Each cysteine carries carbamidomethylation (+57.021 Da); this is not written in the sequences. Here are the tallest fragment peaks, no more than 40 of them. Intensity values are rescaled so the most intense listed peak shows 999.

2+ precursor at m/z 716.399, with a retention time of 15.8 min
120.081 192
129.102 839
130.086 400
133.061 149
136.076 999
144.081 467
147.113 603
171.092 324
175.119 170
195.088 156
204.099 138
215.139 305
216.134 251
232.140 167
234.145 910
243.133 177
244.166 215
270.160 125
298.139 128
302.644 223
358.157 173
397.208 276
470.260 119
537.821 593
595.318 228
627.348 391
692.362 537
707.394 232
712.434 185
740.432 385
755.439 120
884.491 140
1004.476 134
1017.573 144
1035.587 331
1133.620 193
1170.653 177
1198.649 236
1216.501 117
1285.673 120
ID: LEDLRIPPTYSK (confidence 0.99)
Mods: none
Molecular formula: C65H106N16O20
Calculated monoisotopic mass: 1430.7769 Da
Matched intensity: 70%
Precursor neutral mass: 1430.783 Da
Residues whose order the peaks leave open: L1-E2, L4-R5, P7-T9
Assigned peaks: 129.102 [y1-H2O], 130.086 [y1-NH3], 136.076 [immonium Y], 147.113 [y1], 215.139 [a2], 216.134 [y2-H2O], 234.145 [y2], 243.133 [b2], 358.157 [b3], 397.208 [y3], 537.821 [y9++], 627.348 [b5], 692.362 [y6], 707.394 [precursor-H2O++], 712.434 [a6], 740.432 [b6], 1017.573 [b9-H2O], 1035.587 [b9], 1170.653 [a10], 1198.649 [b10], 1285.673 [b11]

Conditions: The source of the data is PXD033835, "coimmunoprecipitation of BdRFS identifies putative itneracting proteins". Sample from Brachypodium distachyon. Enzymatic digestion was performed using trypsin. Spectra from Q Exactive HF, fragmentation method HCD.